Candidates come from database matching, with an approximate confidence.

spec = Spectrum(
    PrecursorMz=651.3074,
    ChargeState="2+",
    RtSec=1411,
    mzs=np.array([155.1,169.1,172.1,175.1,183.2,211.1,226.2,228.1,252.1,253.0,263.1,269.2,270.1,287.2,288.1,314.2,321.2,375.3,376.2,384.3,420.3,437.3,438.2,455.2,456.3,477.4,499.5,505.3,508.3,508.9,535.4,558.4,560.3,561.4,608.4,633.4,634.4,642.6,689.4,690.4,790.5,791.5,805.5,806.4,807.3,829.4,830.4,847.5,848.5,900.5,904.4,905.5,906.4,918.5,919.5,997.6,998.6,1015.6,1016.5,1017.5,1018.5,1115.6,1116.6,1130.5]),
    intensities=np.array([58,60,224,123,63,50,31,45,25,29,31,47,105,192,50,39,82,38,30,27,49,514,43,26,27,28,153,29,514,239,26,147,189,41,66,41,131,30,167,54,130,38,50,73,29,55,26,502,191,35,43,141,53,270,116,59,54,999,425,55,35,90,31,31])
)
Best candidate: NGDPAGTEGQSLR
ID confidence: 0.99
Other candidates: -
Modified residues: none; Theoretical neutral mass: 1300.6008 Da; Intensity explained: 71%; Cleavages seen: 9 of 12; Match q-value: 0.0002; Observed mass: 1300.600 Da; Residues the ladder does not order: N1-G2, G9-Q10, S11-L12
Matched peaks: 155.1 [b2-NH3], 172.1 [b2], 175.1 [y1], 269.2 [b3-H2O], 270.1 [b3-NH3], 287.2 [b3], 375.3 [y3], 384.3 [b4], 437.3 [b5-H2O], 455.2 [b5], 499.5 [y10-H2O^2], 508.3 [y10^2], 560.3 [y5], 561.4 [y5 M+1], 689.4 [y6], 690.4 [y6 M+1], 790.5 [y7], 791.5 [y7 M+1], 829.4 [y8-H2O], 847.5 [y8], 848.5 [y8 M+1], 900.5 [y9-H2O], 918.5 [y9], 919.5 [y9 M+1], 1015.6 [y10], 1016.5 [y10 M+1], 1130.5 [y11]

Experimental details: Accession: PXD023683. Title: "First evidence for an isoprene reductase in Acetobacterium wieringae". An anaerobic enrichment culture dominated by Acetobacterium wieringae (with a minor Comamonas sp.) was grown on H2/bicarbonate with or without isoprene to find proteins involved in isoprene reduction to methylbutene. Label-free comparative metaproteomics of replicate cultures from both conditions was combined with metagenome-assembled genomes. Sample conditions: organism: enrichment culture (Acetobacterium wieringae and Comamonas sp.); material: cells; medium: H2/bicarbonate minimal medium; treatment: no isoprene; time: 10 days. Peptides were generated by digestion with trypsin. Spectra were acquired by HCD fragmentation; the instrument was Orbitrap Fusion Lumos. Fragment tolerance: 0.5 m/z.